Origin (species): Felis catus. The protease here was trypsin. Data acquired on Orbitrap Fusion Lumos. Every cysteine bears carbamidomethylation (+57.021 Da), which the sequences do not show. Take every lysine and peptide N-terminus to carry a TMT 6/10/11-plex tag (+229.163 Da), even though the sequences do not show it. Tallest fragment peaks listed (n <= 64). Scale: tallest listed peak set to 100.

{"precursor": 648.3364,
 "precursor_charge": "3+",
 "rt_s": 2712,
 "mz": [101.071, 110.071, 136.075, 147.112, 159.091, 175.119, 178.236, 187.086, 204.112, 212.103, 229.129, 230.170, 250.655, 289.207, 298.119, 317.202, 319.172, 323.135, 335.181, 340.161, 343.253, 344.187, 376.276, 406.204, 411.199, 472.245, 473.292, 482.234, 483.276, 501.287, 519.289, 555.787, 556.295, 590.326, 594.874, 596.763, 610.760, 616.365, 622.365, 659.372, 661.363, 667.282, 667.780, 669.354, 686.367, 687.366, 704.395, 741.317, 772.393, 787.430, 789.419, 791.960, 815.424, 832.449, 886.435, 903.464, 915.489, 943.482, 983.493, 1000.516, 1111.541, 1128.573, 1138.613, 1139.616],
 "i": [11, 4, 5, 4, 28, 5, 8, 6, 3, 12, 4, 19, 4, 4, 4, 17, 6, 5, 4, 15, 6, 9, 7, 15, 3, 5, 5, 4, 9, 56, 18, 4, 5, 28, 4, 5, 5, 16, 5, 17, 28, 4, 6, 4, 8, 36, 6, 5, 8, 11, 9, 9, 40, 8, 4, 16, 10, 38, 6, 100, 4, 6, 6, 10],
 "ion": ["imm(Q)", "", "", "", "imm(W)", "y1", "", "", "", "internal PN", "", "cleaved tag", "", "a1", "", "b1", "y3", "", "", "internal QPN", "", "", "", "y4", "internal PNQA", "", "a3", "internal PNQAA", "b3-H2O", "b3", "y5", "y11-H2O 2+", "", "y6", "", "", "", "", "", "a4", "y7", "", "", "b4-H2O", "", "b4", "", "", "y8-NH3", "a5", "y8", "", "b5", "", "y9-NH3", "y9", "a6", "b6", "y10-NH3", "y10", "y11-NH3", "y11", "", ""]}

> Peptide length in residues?
Peptide length = 16 residues.

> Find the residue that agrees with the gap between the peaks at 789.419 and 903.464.
Observed difference: 114.045. Matching residue: asparagine (N). Residue mass: 114.043.

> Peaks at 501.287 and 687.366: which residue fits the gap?
The interval measures 186.079 and matches tryptophan (W), residue mass 186.079.

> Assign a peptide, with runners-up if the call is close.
{"SPSWQQPNQAALSSGR": 0.99}

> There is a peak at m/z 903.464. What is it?
Peak m/z 903.464 -> y9: the last 9 residues (NQAALSSGR), charge 1+.

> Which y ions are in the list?
y1, y3, y4, y5, y6, y7, y8, y9, y10 and y11.

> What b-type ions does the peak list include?
b1, b3, b4, b5 and b6.